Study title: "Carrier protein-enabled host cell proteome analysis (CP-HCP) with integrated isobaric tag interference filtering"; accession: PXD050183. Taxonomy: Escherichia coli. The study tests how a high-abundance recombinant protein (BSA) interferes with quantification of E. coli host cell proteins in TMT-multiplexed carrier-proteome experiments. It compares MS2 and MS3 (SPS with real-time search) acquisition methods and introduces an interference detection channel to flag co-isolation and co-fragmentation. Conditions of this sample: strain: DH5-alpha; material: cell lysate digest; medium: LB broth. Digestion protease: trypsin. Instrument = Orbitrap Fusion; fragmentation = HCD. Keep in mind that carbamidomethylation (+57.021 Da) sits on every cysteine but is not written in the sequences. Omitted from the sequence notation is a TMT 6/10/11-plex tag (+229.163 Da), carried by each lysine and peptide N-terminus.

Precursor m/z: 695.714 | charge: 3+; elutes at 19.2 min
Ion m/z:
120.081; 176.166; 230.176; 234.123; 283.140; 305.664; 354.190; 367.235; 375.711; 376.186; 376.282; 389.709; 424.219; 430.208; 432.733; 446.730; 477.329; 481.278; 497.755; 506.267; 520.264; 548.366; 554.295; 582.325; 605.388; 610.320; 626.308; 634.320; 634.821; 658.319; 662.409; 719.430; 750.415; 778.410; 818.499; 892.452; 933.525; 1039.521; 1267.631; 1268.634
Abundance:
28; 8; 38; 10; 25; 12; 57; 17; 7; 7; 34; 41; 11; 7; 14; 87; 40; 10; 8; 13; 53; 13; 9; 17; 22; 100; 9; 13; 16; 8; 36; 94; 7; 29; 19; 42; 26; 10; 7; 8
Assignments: y1 +K 376.282, y2 +T 477.329, y3 +A 548.366, y4 +G 605.388, y5 +G 662.409, y6 +G 719.430, y7 +V 818.499, y8 +D 933.525, b1 +H 367.235, b3 +GG 481.278, b4 +E 610.320, b4^2 305.664, b5^2 +P 354.190, b6 +A 778.410, b6^2 389.709, b7 +N 892.452, b7^2 446.730, b8 +F 1039.521, b8^2 520.264, b10 +LD 1267.631, b10^2 634.320, a4 582.325, a6 750.415, int PAN 283.140, int PANF 430.208, imm. F 120.081, b10^2+i 634.821, b10+i 1268.634
Assignment: HGGEPANFLDVGGGATK (confident)
Bonds covered: 15 of 16; Source protein: Succinate--CoA ligase [ADP-forming] subunit beta (sucC, P0A838); Location: 279-295; Cleavage: one end was not made by the enzyme